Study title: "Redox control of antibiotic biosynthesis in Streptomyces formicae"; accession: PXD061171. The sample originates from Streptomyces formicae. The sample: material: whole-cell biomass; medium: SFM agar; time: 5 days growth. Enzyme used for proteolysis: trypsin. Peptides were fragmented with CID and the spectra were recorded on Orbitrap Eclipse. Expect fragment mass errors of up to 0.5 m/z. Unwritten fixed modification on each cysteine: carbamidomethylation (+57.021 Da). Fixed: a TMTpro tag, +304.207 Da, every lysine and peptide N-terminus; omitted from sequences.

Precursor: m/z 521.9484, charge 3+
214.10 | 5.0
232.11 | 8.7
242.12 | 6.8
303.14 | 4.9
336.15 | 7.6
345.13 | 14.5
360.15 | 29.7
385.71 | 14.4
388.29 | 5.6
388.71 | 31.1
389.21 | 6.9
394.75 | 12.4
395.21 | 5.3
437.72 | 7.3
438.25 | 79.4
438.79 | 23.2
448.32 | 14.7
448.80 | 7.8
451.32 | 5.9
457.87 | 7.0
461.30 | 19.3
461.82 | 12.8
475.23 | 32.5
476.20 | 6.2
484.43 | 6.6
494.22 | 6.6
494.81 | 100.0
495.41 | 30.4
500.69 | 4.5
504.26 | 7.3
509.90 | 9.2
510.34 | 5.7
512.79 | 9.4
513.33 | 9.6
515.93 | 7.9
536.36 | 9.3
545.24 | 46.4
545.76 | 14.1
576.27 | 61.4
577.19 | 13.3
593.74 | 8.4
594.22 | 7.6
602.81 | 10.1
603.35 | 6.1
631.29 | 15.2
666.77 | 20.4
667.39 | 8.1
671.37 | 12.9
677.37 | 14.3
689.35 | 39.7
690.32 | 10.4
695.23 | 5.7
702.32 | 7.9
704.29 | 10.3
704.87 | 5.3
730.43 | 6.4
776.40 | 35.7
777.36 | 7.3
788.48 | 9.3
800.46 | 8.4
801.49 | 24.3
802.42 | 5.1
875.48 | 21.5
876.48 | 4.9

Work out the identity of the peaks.
* 232.11 = y2
* 303.14 = y3
* 360.15 = y4
* 475.23 = y5
* 576.27 = y6
* 689.35 = y7
* 345.13 = y7^2+
* 788.48 = y8
* 394.75 = y8^2+
* 677.37 = b4
* 776.40 = b5
* 388.71 = b5^2+
* 875.48 = b6
* 438.25 = b6^2+
* 494.81 = b7^2+
* 545.24 = b8^2+
* 602.81 = b9^2+
* 631.29 = b10^2+
* 666.77 = b11^2+
* 214.10 = y2-H2O
* 671.37 = y7-H2O
* 385.71 = y8-H2O^2+
* 536.36 = b8-H2O^2+
* 476.20 = y5 13C
* 577.19 = y6 13C
* 690.32 = y7 13C
* 777.36 = b5 13C
* 876.48 = b6 13C

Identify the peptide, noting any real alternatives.
AGEDVVLTDGAGR
ID confidence: 99%

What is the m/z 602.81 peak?
The ion observed at m/z 602.81 is b9^2+. It represents the first 9 residues (AGEDVVLTD), charge 2+.